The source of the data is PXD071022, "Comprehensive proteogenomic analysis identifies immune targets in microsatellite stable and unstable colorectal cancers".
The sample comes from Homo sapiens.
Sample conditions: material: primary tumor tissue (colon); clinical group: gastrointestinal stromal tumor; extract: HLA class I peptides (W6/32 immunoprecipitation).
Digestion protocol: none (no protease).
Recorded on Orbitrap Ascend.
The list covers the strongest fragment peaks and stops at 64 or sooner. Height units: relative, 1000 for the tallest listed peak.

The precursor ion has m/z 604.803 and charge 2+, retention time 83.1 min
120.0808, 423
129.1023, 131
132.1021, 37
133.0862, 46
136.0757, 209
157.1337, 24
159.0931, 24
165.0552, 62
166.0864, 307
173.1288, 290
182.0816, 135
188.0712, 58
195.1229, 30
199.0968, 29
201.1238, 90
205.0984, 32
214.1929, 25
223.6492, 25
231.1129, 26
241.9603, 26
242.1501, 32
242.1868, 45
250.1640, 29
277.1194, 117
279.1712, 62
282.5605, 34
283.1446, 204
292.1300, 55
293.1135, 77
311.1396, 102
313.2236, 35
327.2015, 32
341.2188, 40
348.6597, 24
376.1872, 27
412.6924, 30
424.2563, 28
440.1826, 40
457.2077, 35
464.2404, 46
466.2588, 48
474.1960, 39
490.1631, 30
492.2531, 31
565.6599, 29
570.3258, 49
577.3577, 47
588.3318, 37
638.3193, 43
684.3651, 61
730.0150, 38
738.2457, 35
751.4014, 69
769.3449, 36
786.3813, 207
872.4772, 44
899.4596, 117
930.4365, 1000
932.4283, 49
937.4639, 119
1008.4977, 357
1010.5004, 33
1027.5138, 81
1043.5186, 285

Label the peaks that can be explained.
120.0808 is imm F, 166.0864 is y(1), 214.1929 is a(2), 242.1868 is b(2), 279.1712 is y(2), 313.2236 is b(3), 376.1872 is y(3)-H2O, 424.2563 is b(4)-NH3, 457.2077 is b(8)-NH3++, 490.1631 is internal-ENMD, 570.3258 is b(5), 684.3651 is b(6), 930.4365 is b(8), 1043.5186 is b(9)

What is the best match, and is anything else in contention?
KLAQENMDLF (very high, 99%)

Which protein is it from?
Catenin alpha-1 (CTNNA1, P35221), residues 478 to 487.

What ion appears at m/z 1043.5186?
The ion b(9) gives the peak at m/z 1043.5186; it corresponds to the first 9 residues (KLAQENMDL), charge 1+.